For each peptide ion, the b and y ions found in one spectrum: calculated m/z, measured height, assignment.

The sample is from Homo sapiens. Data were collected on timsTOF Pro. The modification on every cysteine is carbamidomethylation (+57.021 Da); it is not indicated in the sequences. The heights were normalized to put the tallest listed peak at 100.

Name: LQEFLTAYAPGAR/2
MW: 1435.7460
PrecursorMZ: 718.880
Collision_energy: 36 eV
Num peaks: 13
371.193 36 b3
400.230 13 y4
471.267 29 y5
518.261 48 b4
631.345 26 b5
634.331 57 y6
705.368 100 y7
732.393 24 b6
806.416 24 y8
919.500 81 y9
1066.568 19 y10
1134.583 14 b10
1195.611 33 y11

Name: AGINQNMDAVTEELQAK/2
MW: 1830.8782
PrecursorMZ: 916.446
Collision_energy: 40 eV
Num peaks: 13
346.208 86 y3
459.293 100 y4
484.251 99 b5
588.335 61 y5
729.335 90 b7
818.425 53 y7
844.362 40 b8
915.399 61 b9
917.494 60 y8
988.531 65 y9
1014.467 73 b10
1103.558 88 y10
1234.598 87 y11

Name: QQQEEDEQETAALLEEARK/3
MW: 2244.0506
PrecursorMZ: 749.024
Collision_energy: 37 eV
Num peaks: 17
257.124 75 b2
465.274 95 y8(2+)
503.294 59 y4
615.838 80 y11(2+)
632.336 50 y5
643.268 64 b5
679.867 54 y12(2+)
744.389 18 y13(2+)
745.420 50 y6
858.504 52 y7
866.423 65 y15(2+)
887.338 100 b7
929.541 85 y8
930.945 95 y16(2+)
994.974 58 y17(2+)
1000.579 38 y9
1101.626 64 y10

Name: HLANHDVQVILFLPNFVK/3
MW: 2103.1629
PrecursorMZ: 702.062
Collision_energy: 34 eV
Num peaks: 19
344.662 97 b6(2+)
359.218 30 y6(2+)
394.196 70 b7(2+)
458.225 52 b8(2+)
507.759 100 b9(2+)
573.289 48 b5
604.345 61 y5
620.844 81 b11(2+)
688.316 32 b6
694.378 54 b12(2+)
717.429 27 y6
787.385 39 b7
864.498 25 y7
915.443 34 b8
977.582 32 y8
1014.512 28 b9
1090.666 32 y9
1189.734 52 y10
1387.748 30 b12

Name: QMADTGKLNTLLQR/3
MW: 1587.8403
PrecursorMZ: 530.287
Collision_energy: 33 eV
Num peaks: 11
416.262 89 y3
521.822 66 y9(2+)
529.346 100 y4
572.346 80 y10(2+)
630.393 67 y5
665.378 36 y12(2+)
744.436 61 y6
857.520 34 y7
985.615 13 y8
1042.637 14 y9
1143.684 34 y10

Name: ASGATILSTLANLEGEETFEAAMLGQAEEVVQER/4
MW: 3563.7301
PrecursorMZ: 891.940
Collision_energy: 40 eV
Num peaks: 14
432.220 56 y3
444.725 100 y7(2+)
501.267 38 b6
531.289 6 y4
630.357 29 y5
759.400 60 y6
888.442 45 y7
915.515 36 b10
959.479 34 y8
986.552 46 b11
1018.983 46 y18(2+)
1083.505 38 y19(2+)
1144.559 10 y10
1459.721 14 y13